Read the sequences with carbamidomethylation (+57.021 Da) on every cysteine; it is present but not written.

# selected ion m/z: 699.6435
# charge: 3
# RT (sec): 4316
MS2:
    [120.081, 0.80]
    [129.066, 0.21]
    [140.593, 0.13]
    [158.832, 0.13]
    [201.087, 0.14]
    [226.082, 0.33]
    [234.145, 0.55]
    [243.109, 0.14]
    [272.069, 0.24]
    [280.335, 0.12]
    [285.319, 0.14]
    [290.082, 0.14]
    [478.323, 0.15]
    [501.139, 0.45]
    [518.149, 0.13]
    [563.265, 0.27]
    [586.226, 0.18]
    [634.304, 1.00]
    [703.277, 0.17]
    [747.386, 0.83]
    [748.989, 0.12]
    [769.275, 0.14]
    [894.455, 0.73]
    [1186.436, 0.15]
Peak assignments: 234.145 (y2); 563.265 (y5); 634.304 (y6); 747.386 (y7); 894.455 (y8); 290.082 (b2); 703.277 (b6); 272.069 (b2-H2O); 501.139 (b4-H2O); 1186.436 (b10-NH3); 201.087 (internal AE); 243.109 (internal NQ); 120.081 (imm(F))
Proposed peptide: ECNDLAEENQFIADDVSK
Probability correct: 0.90
Modified residues: only the fixed ones; Calculated mass: 2095.9004 Da; Explained intensity: 76%; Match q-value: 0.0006; From protein: Dynein light chain Tctex-type (LOC113499168, A0A7E5W3Y5); Location: 5-22; Neutral mass: 2095.909 Da; Stretches of unproven order: E1-C2, N3-A6, E7-Q10, D14-V16, S17-K18

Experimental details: organism=Trichoplusia ni. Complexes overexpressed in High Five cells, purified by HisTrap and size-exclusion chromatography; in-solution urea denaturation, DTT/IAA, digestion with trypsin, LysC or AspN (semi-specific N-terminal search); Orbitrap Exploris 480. The digesting enzyme was trypsin. Instrument and fragmentation method: Orbitrap Exploris 480, HCD.